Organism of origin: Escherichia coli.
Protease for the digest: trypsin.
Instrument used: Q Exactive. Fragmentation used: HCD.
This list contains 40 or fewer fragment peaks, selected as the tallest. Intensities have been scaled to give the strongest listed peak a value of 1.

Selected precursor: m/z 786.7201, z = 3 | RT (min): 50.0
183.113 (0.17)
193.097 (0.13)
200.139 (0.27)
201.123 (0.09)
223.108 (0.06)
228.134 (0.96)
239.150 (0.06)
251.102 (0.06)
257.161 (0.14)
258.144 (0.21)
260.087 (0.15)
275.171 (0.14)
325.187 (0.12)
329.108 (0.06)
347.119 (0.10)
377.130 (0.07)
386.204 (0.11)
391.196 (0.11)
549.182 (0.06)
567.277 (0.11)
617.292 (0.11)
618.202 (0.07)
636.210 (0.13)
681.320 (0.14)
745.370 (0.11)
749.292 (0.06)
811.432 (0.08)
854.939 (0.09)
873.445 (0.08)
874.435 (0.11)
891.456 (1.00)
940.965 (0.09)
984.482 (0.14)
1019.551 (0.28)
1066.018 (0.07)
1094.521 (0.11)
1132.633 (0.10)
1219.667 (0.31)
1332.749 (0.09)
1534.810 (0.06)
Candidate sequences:
1. [Carbamidomethyl]-IGYSGDSSSDISLKPLNYEQK, very likely
Precursor mass error: -0.1 ppm | Cleavages seen: 14 of 20 | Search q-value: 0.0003 | Source protein: Protein YdgA (ydgA, P77804) | Position in protein: 147-167 | Residues whose order the peaks leave open: G5-D6, S9-D10, P15-L16, Y18-E19, Q20-K21
Peak labels:
183.113 (0.17) "int(IS-H2O)"
193.097 (0.13) "?"
200.139 (0.27) "a2"
201.123 (0.09) "int(IS)"
223.108 (0.06) "int(YS-CO)"
228.134 (0.96) "b2"
239.150 (0.06) "?"
251.102 (0.06) "int(YS)"
257.161 (0.14) "y2-H2O"
258.144 (0.21) "y2-NH3"
260.087 (0.15) "int(SGD)"
275.171 (0.14) "y2"
325.187 (0.12) "int(PLN)"
329.108 (0.06) "?"
347.119 (0.10) "int(SGDS)"
377.130 (0.07) "int(DSSS)"
386.204 (0.11) "y3-H2O"
391.196 (0.11) "b3"
549.182 (0.06) "?"
567.277 (0.11) "y4"
617.292 (0.11) "int(PLNYE)"
618.202 (0.07) "?"
636.210 (0.13) "?"
681.320 (0.14) "y5"
745.370 (0.11) "?"
749.292 (0.06) "?"
811.432 (0.08) "?"
854.939 (0.09) "y15++"
873.445 (0.08) "y7-H2O"
874.435 (0.11) "y7-NH3"
891.456 (1.00) "y7"
940.965 (0.09) "y17++"
984.482 (0.14) "y18++"
1019.551 (0.28) "y8"
1066.018 (0.07) "y19++"
1094.521 (0.11) "y20++"
1132.633 (0.10) "y9"
1219.667 (0.31) "y10"
1332.749 (0.09) "y11"
1534.810 (0.06) "y13"